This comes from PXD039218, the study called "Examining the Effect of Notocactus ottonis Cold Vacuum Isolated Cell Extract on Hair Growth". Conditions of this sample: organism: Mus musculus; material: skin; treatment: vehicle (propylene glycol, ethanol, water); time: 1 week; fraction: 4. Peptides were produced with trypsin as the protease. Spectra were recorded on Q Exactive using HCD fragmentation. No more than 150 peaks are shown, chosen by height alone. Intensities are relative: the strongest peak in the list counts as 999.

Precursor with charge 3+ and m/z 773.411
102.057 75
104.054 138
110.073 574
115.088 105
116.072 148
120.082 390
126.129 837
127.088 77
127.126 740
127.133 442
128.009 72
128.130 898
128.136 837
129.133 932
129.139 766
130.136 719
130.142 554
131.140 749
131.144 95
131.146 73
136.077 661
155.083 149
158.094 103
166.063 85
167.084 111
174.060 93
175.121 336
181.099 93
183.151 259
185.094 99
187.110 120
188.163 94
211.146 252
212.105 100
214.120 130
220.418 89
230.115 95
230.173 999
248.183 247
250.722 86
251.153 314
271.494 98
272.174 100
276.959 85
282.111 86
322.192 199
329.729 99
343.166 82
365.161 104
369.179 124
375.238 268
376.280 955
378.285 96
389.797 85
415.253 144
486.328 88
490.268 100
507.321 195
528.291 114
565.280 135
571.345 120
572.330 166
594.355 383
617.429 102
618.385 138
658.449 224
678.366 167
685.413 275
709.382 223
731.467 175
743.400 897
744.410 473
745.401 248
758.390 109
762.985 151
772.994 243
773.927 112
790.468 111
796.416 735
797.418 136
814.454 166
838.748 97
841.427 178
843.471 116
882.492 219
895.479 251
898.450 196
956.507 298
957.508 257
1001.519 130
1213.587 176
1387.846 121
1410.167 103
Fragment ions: 376.280 [y1], 507.321 [y2], 594.355 [y3], 709.382 [y4], 796.416 [y5], 895.479 [y6], 251.153 [b2], 322.192 [b3], 565.280 [b5], 678.366 [b6], 841.427 [b7], 898.450 [b8], 1213.587 [b11], 102.057 [immonium E], 104.054 [immonium M], 110.073 [immonium H], 136.077 [immonium Y], 230.173 [whole tag], 126.129 [tag reporter], 127.126 [tag reporter], 127.133 [tag reporter], 128.130 [tag reporter], 128.136 [tag reporter], 129.133 [tag reporter], 129.139 [tag reporter], 130.136 [tag reporter], 130.142 [tag reporter], 131.140 [tag reporter], 131.144 [tag reporter], 131.146 [tag reporter], 797.418 [y5 13C]
Hits:
#1 IHAENLYGISDPLVSDSMK(tmt) - firm, 99%
Mods: a TMT 6/10/11-plex tag on K19 | Molecular formula: C99[13C]4H165N24[15N]O33S | Intensity explained: 59% | Backbone bonds with an ion: 13 of 18 | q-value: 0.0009 | Observed mass: 2317.211 Da